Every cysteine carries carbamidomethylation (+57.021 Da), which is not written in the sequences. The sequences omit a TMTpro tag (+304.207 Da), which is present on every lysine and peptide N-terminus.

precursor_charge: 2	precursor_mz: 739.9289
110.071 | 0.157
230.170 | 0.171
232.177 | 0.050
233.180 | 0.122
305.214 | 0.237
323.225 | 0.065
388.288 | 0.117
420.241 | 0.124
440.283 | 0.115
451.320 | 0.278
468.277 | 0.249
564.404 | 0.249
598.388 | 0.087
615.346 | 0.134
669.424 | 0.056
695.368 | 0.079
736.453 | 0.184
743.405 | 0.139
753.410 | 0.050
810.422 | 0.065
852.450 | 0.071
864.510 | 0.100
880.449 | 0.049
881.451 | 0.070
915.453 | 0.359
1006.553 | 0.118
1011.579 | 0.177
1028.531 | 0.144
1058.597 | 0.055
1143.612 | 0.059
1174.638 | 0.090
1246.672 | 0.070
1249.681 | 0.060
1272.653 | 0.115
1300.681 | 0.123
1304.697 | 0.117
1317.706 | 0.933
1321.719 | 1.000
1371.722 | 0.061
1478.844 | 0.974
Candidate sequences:
- YFQGDLK (prob. 99%)
Elemental formula: C57[13C]14H109N11[15N]4O18
Precursor mass error: +0.4 ppm
Bonds covered: 5 of 6
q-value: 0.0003
Measured neutral mass: 1477.843 Da
Fragment ions:
precursor: 1478.844
b5: 915.453
y1: 451.320
y2: 564.404
b1: 468.277
intact tag: 305.214
y4: 736.453
y6: 1011.579
b6: 1028.531
b3: 743.405
b2: 615.346
a1: 440.283
y5: 864.510

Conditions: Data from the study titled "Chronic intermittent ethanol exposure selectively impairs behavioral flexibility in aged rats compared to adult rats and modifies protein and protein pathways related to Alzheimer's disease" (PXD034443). Sample origin: Rattus norvegicus. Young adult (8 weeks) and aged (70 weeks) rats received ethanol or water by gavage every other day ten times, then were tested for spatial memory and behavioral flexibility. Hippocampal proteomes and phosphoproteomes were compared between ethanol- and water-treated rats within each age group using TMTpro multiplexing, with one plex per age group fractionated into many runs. Conditions of this sample: material: hippocampus; time: aged (70 weeks old at start); tmt mix: ethanol gavage and water gavage rats; fraction: 8. The proteins had been digested by trypsin. Tandem mass spectra were obtained on Q Exactive HF.